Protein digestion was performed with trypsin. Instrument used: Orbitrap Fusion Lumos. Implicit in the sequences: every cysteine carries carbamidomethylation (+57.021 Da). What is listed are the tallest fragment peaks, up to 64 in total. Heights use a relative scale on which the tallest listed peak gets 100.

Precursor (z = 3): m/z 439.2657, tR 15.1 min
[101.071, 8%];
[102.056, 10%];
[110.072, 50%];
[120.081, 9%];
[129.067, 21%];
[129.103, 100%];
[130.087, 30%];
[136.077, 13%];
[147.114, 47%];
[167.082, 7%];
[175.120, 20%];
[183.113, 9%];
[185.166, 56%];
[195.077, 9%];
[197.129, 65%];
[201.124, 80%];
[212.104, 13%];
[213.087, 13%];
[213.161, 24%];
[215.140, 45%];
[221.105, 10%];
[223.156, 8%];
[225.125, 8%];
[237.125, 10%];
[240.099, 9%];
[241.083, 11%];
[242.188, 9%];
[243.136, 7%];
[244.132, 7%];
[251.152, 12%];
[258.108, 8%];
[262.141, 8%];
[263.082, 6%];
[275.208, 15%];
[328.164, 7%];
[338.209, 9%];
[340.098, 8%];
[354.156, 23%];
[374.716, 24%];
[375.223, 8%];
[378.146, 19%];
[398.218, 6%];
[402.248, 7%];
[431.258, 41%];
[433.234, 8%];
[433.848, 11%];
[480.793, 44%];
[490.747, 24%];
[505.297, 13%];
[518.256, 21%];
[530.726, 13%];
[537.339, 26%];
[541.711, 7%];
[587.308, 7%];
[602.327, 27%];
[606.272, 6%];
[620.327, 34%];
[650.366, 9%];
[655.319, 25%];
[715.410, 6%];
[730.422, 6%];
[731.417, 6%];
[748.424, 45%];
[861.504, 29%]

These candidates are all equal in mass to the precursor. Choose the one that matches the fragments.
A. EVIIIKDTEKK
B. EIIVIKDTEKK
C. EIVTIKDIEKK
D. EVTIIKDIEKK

Candidate B, EIIVIKDTEKK. Looking at matched b and y ions, we get 8 for A, 11 for B, 4 for C and 2 for D.

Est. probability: 99%
Peak assignments: 147.11 [y1 +K]; 275.21 [y2 +K]; 505.30 [y4 +TE]; 620.33 [y5 +D]; 748.42 [y6 +K]; 374.72 [y6^2]; 861.50 [y7 +I]; 431.26 [y7^2]; 480.79 [y8^2 +V]; 537.34 [y9^2 +I]; 243.14 [b2 +EI]; 129.10 [y1-18]; 130.09 [y1-17]; 730.42 [y6-18]; 225.13 [b2-18]; 338.21 [b3-18]; 102.06 [a1]; 215.14 [a2]